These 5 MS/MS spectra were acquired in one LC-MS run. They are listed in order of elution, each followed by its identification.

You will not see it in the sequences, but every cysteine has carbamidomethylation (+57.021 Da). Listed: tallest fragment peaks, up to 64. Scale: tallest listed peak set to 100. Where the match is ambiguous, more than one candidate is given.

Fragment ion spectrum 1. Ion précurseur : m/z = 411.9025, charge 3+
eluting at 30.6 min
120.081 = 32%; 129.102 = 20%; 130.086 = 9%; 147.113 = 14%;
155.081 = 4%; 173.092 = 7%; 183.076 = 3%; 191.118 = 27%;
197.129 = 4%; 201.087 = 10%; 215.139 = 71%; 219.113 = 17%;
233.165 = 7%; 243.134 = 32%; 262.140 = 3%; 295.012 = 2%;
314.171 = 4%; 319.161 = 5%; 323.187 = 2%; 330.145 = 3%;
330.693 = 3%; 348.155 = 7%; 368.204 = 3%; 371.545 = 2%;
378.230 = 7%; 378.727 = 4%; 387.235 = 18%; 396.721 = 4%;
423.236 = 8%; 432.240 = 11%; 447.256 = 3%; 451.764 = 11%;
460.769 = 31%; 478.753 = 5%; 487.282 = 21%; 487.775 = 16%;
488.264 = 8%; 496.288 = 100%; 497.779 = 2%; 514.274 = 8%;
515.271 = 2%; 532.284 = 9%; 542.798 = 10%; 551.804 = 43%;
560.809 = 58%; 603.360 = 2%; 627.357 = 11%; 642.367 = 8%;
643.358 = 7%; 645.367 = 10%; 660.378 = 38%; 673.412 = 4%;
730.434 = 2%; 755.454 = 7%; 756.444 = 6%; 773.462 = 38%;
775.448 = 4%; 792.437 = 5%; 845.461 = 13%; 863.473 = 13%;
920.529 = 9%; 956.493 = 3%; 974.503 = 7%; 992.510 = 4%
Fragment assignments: y1 = 147.113; y2 = 262.140; y3 = 319.161; y4 = 447.256; y5 = 603.360; y6 = 660.378; y6^2+ = 330.693; y7 = 773.462; y7^2+ = 387.235; y8 = 920.529; y8^2+ = 460.769; y9^2+ = 496.288; y10^2+ = 560.809; b2 = 243.134; b3 = 314.171; y1-H2O = 129.102; y1-NH3 = 130.086; y6-H2O = 642.367; y6-NH3 = 643.358; y7-H2O = 755.454; y7-H2O^2+ = 378.230; y8-H2O^2+ = 451.764; y9-H2O^2+ = 487.282; y9-NH3^2+ = 487.775; y10-H2O^2+ = 551.804; a2 = 215.139; internal EA-CO = 173.092; internal EA-H2O = 183.076; internal AF-CO = 191.118; internal EA = 201.087; internal AF = 219.113; internal EAF-H2O = 330.145; internal EAF = 348.155; Imm-F = 120.081
Best hit: LEAFLGRKGDK (confidence 99%)
Chemical formula: C55H92N16O16 | Protein's organism: Homo sapiens

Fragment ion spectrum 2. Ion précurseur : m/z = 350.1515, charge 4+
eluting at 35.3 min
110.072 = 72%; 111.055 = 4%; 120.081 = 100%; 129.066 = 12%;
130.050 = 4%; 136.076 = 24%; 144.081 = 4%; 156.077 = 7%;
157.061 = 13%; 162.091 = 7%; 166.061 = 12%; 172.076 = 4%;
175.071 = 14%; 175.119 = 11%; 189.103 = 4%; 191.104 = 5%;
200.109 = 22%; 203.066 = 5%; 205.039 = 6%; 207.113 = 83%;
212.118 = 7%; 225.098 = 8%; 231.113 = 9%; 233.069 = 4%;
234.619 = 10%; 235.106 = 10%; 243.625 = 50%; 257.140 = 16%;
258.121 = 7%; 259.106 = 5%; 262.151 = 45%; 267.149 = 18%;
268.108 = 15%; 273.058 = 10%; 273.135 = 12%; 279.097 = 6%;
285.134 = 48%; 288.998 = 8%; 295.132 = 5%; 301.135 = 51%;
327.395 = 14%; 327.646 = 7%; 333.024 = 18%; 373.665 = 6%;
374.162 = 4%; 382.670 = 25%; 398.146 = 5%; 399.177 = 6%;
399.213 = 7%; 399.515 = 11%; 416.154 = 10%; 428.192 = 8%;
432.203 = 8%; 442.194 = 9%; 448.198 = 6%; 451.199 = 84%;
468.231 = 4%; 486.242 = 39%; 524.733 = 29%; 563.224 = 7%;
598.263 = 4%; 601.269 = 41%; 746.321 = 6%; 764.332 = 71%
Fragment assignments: y1 = 175.119; y2 = 262.151; y3 = 399.213; y3^2+ = 200.109; y4 = 486.242; y4^2+ = 243.625; y5 = 601.269; y5^2+ = 301.135; y6 = 764.332; y6^2+ = 382.670; y7^2+ = 451.199; y8^2+ = 524.733; y9^2+ = 598.263; y9^3+ = 399.177; y10^3+ = 428.192; b2 = 203.066; y3-H2O^2+ = 191.104; y4-H2O = 468.231; y4-H2O^2+ = 234.619; y6-H2O = 746.321; y6-H2O^2+ = 373.665; y7-H2O^2+ = 442.194; a2 = 175.071; internal SF-CO = 207.113; internal SH = 225.098; internal SF = 235.106; internal FH-CO = 257.140; internal YD = 279.097; internal FH = 285.134; internal HYD = 416.154; internal FFH = 432.203; internal FHY = 448.198; internal FHYD = 563.224; Imm-H = 110.072; Imm-F = 120.081; Imm-Y = 136.076
Best hit: N[+0.9840]SFFHYDSHSR (confidence 99%)
Chemical formula: C62H80N18O20 | Protein's organism: Homo sapiens

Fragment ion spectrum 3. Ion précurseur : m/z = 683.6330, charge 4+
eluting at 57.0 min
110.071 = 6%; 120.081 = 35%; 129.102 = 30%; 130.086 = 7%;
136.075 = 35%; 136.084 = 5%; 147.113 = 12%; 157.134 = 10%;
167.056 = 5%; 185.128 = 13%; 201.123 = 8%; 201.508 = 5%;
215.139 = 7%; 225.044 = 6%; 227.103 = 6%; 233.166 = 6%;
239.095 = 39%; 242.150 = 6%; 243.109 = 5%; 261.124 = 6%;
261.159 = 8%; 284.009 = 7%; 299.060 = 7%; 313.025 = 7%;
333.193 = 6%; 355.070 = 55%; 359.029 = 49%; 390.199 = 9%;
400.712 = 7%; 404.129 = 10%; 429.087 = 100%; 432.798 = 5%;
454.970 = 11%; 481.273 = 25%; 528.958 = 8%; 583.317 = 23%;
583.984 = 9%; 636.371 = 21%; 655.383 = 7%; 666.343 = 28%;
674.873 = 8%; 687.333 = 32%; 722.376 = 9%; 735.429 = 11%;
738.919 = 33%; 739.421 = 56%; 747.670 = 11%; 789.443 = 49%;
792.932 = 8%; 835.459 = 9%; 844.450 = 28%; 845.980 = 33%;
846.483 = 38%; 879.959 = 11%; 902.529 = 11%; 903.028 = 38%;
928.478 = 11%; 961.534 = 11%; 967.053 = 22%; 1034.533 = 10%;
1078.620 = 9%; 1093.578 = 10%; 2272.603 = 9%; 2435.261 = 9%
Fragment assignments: y1 = 147.113; y2 = 333.193; y12^2+ = 738.919; y13^2+ = 789.443; y14^2+ = 845.980; y15^2+ = 902.529; b6 = 687.333; b8 = 928.478; y1-H2O = 129.102; y1-NH3 = 130.086; Imm-Y = 136.075; y12^2+ 13C = 739.421; y14^2+ 13C = 846.483
Best hit: QQTESLLQLLTPAYITKKRGEWK (confidence 90%)
Chemical formula: C124H203N33O36 | Protein's organism: Homo sapiens

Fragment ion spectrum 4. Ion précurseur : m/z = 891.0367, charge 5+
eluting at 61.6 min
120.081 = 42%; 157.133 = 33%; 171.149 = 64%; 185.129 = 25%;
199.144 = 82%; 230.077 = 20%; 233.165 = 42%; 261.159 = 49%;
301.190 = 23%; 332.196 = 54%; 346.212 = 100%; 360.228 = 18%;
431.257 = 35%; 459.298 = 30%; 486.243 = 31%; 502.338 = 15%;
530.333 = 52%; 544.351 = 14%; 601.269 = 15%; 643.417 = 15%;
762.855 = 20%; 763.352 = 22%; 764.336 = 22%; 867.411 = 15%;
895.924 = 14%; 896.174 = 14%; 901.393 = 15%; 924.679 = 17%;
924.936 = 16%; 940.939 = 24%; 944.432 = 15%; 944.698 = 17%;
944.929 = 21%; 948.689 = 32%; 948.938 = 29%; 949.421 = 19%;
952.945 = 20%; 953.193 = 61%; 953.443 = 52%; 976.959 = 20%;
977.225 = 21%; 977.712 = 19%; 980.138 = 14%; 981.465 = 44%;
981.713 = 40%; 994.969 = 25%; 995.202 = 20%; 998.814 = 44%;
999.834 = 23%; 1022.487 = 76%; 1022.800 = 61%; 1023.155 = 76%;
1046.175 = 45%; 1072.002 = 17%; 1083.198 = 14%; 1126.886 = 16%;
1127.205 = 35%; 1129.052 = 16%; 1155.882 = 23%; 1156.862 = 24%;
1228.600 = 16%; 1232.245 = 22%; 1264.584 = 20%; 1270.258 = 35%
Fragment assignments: y4 = 486.243; y5 = 601.269; y6 = 764.336; y7 = 901.393; y12^2+ = 762.855; y15^2+ = 940.939; y17^2+ = 1072.002; y20^2+ = 1228.600; y25^3+ = 998.814; y27^3+ = 1046.175; y29^3+ = 1126.886; y30^3+ = 1155.882; y32^3+ = 1232.245; y33^3+ = 1270.258; b2 = 199.144; b3 = 346.212; b4 = 459.298; b5 = 530.333; b6 = 643.417; a2 = 171.149; a5 = 502.338; internal LA-CO = 157.133; internal LA = 185.129; internal ND = 230.077; internal FL-CO = 233.165; internal FL = 261.159; internal FLA = 332.196; internal VFL = 360.228; Imm-F = 120.081; y12^2+ 13C = 763.352
Best hit: VVFLAINDNSNQAAGGTHWSLLVYLQDKNSFFHYDSHSR (confidence 99%)
Chemical formula: C201H292N56O60 | Protein's organism: Homo sapiens

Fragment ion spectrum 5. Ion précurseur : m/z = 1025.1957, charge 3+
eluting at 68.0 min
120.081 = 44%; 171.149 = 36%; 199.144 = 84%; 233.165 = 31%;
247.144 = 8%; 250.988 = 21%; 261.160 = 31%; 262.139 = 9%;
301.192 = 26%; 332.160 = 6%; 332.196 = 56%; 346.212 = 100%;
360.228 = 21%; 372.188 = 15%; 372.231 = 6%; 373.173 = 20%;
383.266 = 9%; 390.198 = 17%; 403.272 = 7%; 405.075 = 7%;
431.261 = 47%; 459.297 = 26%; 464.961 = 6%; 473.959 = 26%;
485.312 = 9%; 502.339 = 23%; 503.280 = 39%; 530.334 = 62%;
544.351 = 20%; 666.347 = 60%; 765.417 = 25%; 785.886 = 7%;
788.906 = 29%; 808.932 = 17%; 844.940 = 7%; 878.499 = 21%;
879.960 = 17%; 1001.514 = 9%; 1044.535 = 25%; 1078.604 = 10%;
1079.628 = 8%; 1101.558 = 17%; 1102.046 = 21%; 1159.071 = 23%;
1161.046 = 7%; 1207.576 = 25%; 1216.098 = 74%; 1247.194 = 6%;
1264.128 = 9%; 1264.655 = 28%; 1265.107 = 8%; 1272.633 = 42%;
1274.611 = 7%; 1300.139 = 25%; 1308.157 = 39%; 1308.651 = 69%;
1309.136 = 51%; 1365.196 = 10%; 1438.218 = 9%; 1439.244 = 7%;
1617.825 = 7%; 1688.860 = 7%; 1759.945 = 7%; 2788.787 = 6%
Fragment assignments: y2 = 262.139; y3 = 390.198; y4 = 503.280; y5 = 666.347; y6 = 765.417; y7 = 878.499; y9 = 1078.604; y14^2+ = 808.932; y16^2+ = 879.960; y19^2+ = 1044.535; y20^2+ = 1101.558; y21^2+ = 1159.071; y22^2+ = 1216.098; y23^2+ = 1272.633; y24^2+ = 1308.157; y26^2+ = 1438.218; b2 = 199.144; b3 = 346.212; b4 = 459.297; b5 = 530.334; y3-H2O = 372.188; y3-NH3 = 373.173; y22-NH3^2+ = 1207.576; y23-NH3^2+ = 1264.128; a2 = 171.149; a5 = 502.339; internal FL-CO = 233.165; internal VF = 247.144; internal FL = 261.160; internal FLA = 332.196; internal VFL = 360.228; Imm-F = 120.081; y24^2+ 13C = 1308.651
Best hit: VVFLAINDNSNQAAGGTHWSLLVYLQDK (confidence 99%)
Chemical formula: C139H213N37O42 | Protein's organism: Homo sapiens

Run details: The sample is from Homo sapiens. Enzyme used for proteolysis: trypsin. Fragmentation was carried out by HCD.